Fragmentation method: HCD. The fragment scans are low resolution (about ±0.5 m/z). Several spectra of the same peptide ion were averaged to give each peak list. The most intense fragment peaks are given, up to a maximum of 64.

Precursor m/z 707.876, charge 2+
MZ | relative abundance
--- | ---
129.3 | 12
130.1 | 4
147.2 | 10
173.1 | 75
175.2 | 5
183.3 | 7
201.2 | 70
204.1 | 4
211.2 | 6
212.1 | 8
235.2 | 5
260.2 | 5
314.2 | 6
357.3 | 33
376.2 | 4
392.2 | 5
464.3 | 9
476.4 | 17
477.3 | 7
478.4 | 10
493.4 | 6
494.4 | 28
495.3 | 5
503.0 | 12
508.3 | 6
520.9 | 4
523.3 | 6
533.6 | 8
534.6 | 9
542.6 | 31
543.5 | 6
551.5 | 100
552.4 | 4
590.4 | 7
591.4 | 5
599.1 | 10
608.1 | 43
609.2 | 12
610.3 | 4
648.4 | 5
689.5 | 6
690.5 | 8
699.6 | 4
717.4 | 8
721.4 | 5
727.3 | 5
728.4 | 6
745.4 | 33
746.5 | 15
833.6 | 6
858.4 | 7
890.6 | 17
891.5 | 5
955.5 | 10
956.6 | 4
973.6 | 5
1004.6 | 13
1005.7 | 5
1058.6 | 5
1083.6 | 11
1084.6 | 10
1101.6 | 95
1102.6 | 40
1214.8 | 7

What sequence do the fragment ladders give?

At charge 2+, a precursor m/z of 707.876 gives a neutral mass of 1413.737 Da.

y series | from C-terminus | start H2O + H+ (19.018):
y1 147.2: +128.2 = K/Q
y2 260.2: +113.0 = L/I
y3 357.3: +97.1 = P
y4 494.4: +137.1 = H
y6 746.5: +252.1 = possibly D + H (order not shown)
y7 833.6: +87.1 = S
y8 890.6: +57.0 = G
y9 1004.6: +114.0 = N
y10 1101.6: +97.0 = P
y11 1214.8: +113.2 = L/I
Last y ion to MH+: 199.9 = possibly A + E, or C + P, or L/I + S, or T + V (order not shown)

b ions read from the N-terminal end; the starting point is a proton (1.007):
b2 201.2: +200.2 = possibly A + E, or C + P, or L/I + S, or T + V (order not shown)
b3 314.2: +113.0 = L/I
b? 1058.6: +744.4 = a gap, not read here
The last b ion falls 338.1 short of MH+ minus water, which corresponds to a gap, not read here

What the steps support is [200.2 Da]LPNGS[252.1 Da]HPL(K/Q); they leave the rest open. Any L could be I.

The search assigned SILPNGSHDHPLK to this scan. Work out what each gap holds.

200.2 = SI (calculated 200.116)
252.1 = HD (calculated 252.086)
The peptide's calculated mass is 1413.736 Da.

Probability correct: 0.99
Assignments:
ion	m/z
y10++	551.5
y10	1101.6
a2	173.1
b2	201.2
y11++	608.1
y10 13C	1102.6
y3	357.3
y4	494.4
y8	890.6
y4-H2O	476.4
y6	746.5
y9	1004.6
y9++	503.0
y1-H2O	129.3
y10-H2O	1083.6
y11-H2O++	599.1
y1	147.2
y11	1214.8
b2-H2O	183.3
y7	833.6
b5-NH3	508.3
y6-H2O	728.4
b3	314.2
y9 13C	1005.7
y8 13C	891.5
y2	260.2
y4 13C	495.3
b10	1058.6